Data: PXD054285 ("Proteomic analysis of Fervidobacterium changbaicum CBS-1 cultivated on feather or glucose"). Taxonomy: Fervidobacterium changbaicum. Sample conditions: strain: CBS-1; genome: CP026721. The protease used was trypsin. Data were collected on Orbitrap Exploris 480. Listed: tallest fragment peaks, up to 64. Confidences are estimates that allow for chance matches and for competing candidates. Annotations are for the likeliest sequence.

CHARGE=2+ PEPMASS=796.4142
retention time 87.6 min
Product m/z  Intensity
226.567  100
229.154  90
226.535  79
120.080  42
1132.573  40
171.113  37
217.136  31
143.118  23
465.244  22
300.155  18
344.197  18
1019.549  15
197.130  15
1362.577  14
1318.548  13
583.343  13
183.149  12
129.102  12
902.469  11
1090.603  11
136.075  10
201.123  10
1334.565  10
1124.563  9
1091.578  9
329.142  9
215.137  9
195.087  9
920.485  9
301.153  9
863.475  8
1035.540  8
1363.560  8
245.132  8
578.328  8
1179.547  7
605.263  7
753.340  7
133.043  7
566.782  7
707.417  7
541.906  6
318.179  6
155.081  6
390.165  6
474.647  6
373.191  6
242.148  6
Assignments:
y3+ +NGK: 318.179
y4+ +F: 465.244
y5+ +I: 578.328
y8+ +DNL: 920.485
y9+ +V: 1019.549
y10+ +A: 1090.603
b2+ +ML: 245.132
b3+ +Q: 373.191
y1-H2O+: 129.102
y3-NH3+: 301.153
y8-H2O+: 902.469
a2+: 217.136
int EAV: 300.155
imm. F: 120.080
Rank 1: MLQEAVDNLIFNGK (firm, 99%)
PTMs: none; Monoisotopic mass: 1590.8076 Da; Precursor error: +3.9 ppm; Explained intensity: 25%; Bond coverage: 8 of 13; Taxon: Fervidobacterium changbaicum; Precursor neutral mass: 1590.814 Da; Residues whose order the peaks leave open: M1-L2, D7-L9, N12-K14